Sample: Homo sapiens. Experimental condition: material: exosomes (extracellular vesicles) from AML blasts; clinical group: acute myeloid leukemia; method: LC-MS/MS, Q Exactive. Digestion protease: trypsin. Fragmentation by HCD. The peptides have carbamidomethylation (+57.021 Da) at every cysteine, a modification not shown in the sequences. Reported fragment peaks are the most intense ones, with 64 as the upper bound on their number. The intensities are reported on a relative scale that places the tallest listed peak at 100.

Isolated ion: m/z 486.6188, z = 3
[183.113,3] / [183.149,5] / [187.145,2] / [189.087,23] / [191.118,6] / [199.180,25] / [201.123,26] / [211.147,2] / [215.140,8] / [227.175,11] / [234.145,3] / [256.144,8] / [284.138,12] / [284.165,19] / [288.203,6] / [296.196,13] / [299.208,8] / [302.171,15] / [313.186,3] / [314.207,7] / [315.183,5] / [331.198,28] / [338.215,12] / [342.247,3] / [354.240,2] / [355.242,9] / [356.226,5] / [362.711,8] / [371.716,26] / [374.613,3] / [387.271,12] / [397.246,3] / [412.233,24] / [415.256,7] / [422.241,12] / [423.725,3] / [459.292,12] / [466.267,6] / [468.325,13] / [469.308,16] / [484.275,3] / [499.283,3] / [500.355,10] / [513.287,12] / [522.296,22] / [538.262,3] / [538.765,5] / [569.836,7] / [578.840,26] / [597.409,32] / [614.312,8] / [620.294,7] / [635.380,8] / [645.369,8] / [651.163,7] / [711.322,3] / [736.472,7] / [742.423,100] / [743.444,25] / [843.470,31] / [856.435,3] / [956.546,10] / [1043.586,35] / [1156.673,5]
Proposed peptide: TSIISLTPWKPSK [high]
Mods: none
Species: Homo sapiens
Observed mass: 1456.835 Da
Annotated peaks:
ion	m/z
y(6)	742.423
y(9)	1043.586
y(7)	843.470
y(3)	331.198
y(6)(2+)	371.716
internal SI	201.123
y(10)(2+)	578.840
internal II-28	199.180
internal PWK	412.233
b(2)	189.087
y(9)(2+)	522.296
b(3)	302.171
internal SII-18	296.196
internal PW	284.138
y(9)-18(2+)	513.287
y(7)(2+)	422.241
y(4)	459.292
internal II	227.175
y(8)	956.546
y(6)-18(2+)	362.711
y(5)	645.369
internal LT	215.140
internal PW-28	256.144
y(11)(2+)	635.380
internal SII	314.207
y(10)-18(2+)	569.836
b(4)	415.256
internal WK	315.183
y(10)	1156.673
y(3)-18	313.186
b(5)-18	484.275
b(4)-18	397.246
internal SI-18	183.113
y(2)	234.145
internal LT-28	187.145